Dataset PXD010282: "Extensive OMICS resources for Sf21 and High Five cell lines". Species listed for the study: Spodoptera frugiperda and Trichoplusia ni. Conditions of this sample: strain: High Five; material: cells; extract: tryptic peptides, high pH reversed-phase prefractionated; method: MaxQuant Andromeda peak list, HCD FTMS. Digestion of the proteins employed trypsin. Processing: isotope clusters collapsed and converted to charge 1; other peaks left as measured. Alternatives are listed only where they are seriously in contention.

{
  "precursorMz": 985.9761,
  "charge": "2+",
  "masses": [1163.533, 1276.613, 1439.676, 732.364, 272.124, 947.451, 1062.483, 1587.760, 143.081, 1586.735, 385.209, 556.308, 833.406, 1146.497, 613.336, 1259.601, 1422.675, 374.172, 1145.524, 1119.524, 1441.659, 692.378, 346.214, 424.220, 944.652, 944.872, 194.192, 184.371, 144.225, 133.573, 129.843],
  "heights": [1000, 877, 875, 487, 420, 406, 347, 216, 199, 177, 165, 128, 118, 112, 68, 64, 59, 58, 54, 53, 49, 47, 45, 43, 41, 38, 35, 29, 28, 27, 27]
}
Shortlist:
1. AAELFYLTDNTPNSSATR | high
Mods: none; Formula: C85H131N23O31; Calculated mass: 1969.9381 Da; Error: -0.2 ppm; Matched intensity: 84%; Bonds covered: 10 of 17
Explained peaks: b2 (143.081), b3 (272.124), b4 (385.209), int LFY (424.220), y7 (732.364), y8 (833.406), y9 (947.451), y10 (1062.483), y11-H2O (1145.524), y11-NH3 (1146.497), y11 (1163.533), y12 (1276.613), y13 (1439.676), y14 (1586.735)